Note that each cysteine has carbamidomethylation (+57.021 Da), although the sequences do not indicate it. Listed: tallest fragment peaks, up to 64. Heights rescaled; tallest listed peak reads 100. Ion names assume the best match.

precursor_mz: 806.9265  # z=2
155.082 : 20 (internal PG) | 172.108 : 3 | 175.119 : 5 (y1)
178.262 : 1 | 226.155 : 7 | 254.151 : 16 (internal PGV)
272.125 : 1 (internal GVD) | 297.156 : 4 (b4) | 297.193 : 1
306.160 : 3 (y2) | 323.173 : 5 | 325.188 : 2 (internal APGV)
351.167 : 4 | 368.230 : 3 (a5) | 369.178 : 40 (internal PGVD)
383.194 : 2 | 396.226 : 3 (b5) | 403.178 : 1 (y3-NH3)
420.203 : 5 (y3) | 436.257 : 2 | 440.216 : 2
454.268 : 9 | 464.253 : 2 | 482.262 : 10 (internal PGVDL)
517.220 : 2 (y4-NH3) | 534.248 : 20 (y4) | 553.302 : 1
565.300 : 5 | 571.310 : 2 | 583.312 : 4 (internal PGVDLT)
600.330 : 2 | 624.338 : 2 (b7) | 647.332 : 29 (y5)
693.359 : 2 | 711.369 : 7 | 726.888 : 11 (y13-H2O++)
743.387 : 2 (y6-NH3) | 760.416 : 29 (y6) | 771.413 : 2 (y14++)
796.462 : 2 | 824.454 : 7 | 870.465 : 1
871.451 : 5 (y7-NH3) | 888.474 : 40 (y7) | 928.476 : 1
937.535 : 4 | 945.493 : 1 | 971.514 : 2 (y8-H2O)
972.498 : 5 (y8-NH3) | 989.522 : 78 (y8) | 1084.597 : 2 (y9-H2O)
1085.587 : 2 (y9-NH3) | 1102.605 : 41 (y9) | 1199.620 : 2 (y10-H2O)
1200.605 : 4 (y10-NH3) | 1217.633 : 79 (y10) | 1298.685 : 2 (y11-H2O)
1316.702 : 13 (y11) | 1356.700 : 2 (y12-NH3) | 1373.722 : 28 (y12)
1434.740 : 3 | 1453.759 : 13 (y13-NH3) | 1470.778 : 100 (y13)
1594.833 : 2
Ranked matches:
1) AAPGVDLTQLLNNMR (secure)
Modifications: none | Elemental formula: C68H117N21O22S | Error: -1.1 ppm | Explained intensity: 89% | Cleavages seen: 14 of 14 | Order not shown by the fragments: none

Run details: Sample organism: Mus musculus. Sample conditions: strain: EGFP-SSC cell line; material: spermatogonial stem cell lysate; treatment: H3K9me2 peptide bait; time: 48 h differentiation co-culture; extract: biotin-streptavidin peptide pull-down, on-bead digest. Proteolytic enzyme: trypsin. Data were collected on Orbitrap Fusion Lumos. Multiply charged fragments may be listed at their singly charged m/z, since the data were charge-deconvoluted.